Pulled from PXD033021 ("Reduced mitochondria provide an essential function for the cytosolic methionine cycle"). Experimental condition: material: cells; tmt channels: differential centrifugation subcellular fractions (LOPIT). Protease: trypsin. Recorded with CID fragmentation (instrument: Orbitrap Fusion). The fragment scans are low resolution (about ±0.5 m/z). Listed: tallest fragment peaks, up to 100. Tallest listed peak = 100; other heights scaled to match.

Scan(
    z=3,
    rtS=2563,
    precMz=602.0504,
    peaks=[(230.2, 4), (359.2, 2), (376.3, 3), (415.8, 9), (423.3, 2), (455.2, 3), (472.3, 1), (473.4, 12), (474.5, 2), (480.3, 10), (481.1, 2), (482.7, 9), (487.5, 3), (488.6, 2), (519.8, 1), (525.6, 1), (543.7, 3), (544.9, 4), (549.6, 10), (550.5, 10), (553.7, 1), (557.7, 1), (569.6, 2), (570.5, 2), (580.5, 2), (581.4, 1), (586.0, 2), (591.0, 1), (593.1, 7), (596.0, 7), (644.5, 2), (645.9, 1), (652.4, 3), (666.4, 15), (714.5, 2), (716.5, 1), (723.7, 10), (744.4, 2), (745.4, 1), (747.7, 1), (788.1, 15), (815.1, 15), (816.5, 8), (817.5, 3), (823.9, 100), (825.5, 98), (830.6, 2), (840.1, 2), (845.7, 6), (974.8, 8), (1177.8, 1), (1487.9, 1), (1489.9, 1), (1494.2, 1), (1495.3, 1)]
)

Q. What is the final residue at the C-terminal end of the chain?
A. Lysine [K].

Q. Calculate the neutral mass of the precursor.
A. It is 1803.129 Da, since (m/z − 1.00728) × 3 gives that value.

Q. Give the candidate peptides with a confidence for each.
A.
#1 (+229.16)-EK(+229.16)EEK(+229.16)PK(+229.16) (near certain)

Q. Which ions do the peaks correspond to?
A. 376.3 [y1]; 415.8 [y3^2+]; 423.3 [b3^2+]; 473.4 [y2]; 474.5 [y2 M+1]; 480.3 [y4^2+]; 482.7 [y6^3+]; 544.9 [y5^2+]; 666.4 [b5^2+]; 723.7 [y6^2+]; 845.7 [b3]; 974.8 [b4]

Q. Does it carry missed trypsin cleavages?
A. Missed sites: 1, after K2.